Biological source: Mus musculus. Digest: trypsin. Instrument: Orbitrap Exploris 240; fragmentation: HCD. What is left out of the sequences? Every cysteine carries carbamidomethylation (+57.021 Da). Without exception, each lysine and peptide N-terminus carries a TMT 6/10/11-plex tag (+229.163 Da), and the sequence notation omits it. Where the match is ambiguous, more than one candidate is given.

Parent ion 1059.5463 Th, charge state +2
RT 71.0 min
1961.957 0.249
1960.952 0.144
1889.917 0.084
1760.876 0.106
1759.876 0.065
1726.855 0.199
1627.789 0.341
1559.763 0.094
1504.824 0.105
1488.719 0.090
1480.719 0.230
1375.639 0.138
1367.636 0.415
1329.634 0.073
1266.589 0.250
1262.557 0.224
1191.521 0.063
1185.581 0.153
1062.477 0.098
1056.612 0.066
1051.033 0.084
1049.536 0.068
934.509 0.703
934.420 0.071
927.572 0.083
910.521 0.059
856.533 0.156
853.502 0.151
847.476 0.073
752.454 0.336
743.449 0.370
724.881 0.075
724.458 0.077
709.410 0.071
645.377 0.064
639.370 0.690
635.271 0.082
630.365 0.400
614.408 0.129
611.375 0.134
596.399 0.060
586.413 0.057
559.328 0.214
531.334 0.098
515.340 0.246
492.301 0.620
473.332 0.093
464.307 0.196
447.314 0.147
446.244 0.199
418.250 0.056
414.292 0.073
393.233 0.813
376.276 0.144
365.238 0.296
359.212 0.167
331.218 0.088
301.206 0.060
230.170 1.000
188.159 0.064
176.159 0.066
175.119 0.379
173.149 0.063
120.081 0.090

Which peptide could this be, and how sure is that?
- ESLALIAEQGLENCWR - 99%

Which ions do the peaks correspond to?
175.119,y1
230.170,tag ion
331.218,a1
359.212,b1
418.250,a2
446.244,b2
531.334,a3
559.328,b3
630.365,b4
635.271,y4
743.449,b5
856.533,b6
927.572,b7
934.420,y7
1051.033,prec-NH3 2+
1056.612,b8
1062.477,y8
1191.521,y9
1262.557,y10
1375.639,y11
1488.719,y12
1559.763,y13
1759.876,y15
1760.876,y15 isotope

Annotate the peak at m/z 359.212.
At m/z 359.212: b1, corresponding to the first residue (E), charge 1+.

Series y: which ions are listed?
y1, y4, y7, y8, y9, y10, y11, y12, y13 and y15.

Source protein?
Alanine--glyoxylate aminotransferase (Agxt, O35423), residues 296 to 311.

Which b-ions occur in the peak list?
b1, b2, b3, b4, b5, b6, b7 and b8.